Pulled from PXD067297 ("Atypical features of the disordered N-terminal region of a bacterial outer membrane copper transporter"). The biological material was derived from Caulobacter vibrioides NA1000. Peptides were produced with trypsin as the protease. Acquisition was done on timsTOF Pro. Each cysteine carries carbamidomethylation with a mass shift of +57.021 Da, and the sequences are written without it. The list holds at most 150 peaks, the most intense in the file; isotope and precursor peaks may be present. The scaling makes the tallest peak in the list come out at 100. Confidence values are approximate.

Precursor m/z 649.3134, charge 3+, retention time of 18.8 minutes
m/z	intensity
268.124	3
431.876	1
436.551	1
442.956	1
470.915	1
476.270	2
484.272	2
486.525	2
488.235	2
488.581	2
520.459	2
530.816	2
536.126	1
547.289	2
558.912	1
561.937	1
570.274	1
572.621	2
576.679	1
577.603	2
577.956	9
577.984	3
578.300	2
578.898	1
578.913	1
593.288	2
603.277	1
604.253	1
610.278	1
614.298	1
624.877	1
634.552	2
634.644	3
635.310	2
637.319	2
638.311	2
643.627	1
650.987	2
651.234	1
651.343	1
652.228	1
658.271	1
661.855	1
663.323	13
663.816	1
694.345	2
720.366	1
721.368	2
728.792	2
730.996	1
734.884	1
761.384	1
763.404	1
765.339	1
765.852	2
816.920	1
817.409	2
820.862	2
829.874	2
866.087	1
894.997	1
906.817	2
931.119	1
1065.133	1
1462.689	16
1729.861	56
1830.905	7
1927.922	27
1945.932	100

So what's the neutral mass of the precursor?
The expression (m/z − 1.00728) × 3 evaluates to 1944.918 Da.

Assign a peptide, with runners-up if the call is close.
1. DTPGIHVSGHPCRDELR, probability 99%

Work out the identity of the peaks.
y9(2+)	570.274
y11(2+)	663.323
y12	1462.689
y14(2+)	816.920
y15	1729.861
y16	1830.905
b7	720.366
b14(2+)	765.339
b15(2+)	829.874
b15-H2O(2+)	820.862
parent	1945.932

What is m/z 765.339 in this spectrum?
For m/z 765.339, the assignment is b14(2+): the first 14 residues (DTPGIHVSGHPCRD), charge 2+.

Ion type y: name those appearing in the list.
y9, y11, y12, y14, y15 and y16.

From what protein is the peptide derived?
Metal-dependent hydrolase (CCNA_02012, A0A0H3C8R5), residues 364 to 380.

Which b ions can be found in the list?
b7, b14 and b15.